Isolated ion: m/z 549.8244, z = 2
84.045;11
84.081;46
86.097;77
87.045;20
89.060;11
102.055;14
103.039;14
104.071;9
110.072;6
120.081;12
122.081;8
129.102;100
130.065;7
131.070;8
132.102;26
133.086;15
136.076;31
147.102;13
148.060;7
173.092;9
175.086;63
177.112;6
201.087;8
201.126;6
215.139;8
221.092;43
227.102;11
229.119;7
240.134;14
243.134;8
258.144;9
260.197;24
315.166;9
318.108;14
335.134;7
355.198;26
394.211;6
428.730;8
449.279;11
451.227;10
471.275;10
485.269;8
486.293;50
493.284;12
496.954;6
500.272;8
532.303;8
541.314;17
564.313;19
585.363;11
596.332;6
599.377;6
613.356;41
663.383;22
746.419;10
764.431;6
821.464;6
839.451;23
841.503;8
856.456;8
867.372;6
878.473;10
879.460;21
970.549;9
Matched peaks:
ion	m/z
y1+	132.102
y2+	260.197
y4+	486.293
y5+	599.377
y7+	841.503
y8+	970.549
b2+	258.144
b4+	500.272
b5+	613.356
b7+	839.451
b2-H2O+	240.134
b5-NH3+	596.332
a5+	585.363
p-NH3++	541.314
internal PEK	355.198
imm E-H2O	84.045
imm K-NH3	84.081
imm L/I	86.097
imm E	102.055
Candidate: KEELIPEKL
Confidence in the match: 0.99
Modifications: none
Molecular formula: C50H87N11O16
Intensity explained: 40%
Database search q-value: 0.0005
Precursor neutral mass: 1097.634 Da
Residues whose order the peaks leave open: E3-L4, P6-E7

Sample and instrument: The origin of the sample is Homo sapiens. Digestion protocol: none (no protease). Instrument used: Q Exactive. Fragmentation used: HCD.